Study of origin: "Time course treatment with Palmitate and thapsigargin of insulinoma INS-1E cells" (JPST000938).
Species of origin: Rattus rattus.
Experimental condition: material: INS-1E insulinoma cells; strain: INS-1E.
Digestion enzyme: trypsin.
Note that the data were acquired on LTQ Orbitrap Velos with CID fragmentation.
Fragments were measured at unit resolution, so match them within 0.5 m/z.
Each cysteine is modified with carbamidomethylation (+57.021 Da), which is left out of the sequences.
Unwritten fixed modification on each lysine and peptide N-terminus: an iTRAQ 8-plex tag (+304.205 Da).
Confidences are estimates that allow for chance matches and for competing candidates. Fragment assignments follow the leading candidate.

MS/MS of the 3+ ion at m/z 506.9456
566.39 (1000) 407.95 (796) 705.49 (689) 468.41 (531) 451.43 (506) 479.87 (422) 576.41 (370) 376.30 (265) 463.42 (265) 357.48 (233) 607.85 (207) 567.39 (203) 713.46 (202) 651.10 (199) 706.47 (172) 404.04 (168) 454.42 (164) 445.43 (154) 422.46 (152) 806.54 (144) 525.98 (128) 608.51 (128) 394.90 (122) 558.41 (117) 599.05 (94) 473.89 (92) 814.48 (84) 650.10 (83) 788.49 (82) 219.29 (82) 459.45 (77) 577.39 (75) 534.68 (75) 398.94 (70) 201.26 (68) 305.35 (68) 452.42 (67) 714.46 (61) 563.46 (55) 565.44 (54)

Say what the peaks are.
y1 +K 451.43 | y2 +D 566.39 | y3 +M(+15.99) 713.46 | y3^2 357.48 | y4 +T 814.48 | y4^2 407.95 | b1 +A 376.30 | b3 +SL 576.41 | b4 +E 705.49 | b5 +T 806.54 | b5^2 404.04 | b7^2 +M(+15.99)D 534.68 | y4-18^2 398.94 | y7-18^2 563.46 | b2-18 445.43 | b3-18 558.41 | b5-18 788.49 | b5-18^2 394.90 | b6-18^2 468.41 | b7-18^2 525.98 | b2 or y5-18^2 463.42 | y1 M+1 452.42 | y2 M+1 567.39 | b3 M+1 577.39 | b4 M+1 706.47 | y3 M+1 714.46

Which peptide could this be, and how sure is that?
ASLETM(+15.99)DK (0.99)